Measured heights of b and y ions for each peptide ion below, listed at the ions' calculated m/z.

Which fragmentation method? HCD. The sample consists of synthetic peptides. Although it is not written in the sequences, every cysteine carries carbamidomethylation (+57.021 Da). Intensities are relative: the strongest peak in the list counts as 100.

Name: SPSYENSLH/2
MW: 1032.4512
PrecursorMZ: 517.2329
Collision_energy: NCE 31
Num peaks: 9
156.077 81 y1
185.092 57 b2
269.161 19 y2
272.124 13 b3
470.236 25 y4
473.717 60 y8^2
599.278 36 y5
762.342 45 y6
849.374 100 y7

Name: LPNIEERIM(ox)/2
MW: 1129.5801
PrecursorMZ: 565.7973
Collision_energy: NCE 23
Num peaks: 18
166.053 5 y1
211.144 6 b2
279.137 2 y2
325.187 8 b3
435.238 3 y3
438.271 8 b4
460.729 5 y7^2
483.274 1 b8^2
509.255 100 y8^2
564.281 9 y4
567.314 4 b5
693.324 24 y5
696.356 1 b6
806.408 8 y6
852.457 2 b7
920.451 16 y7
965.541 3 b8
1017.503 3 y8

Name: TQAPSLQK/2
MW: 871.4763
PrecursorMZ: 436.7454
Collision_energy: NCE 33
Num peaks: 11
147.113 12 y1
230.114 100 b2
275.171 23 y2
286.674 20 y5^2
301.151 17 b3
388.255 17 y3
398.203 4 b4
475.287 19 y4
572.340 82 y5
643.377 83 y6
771.436 1 y7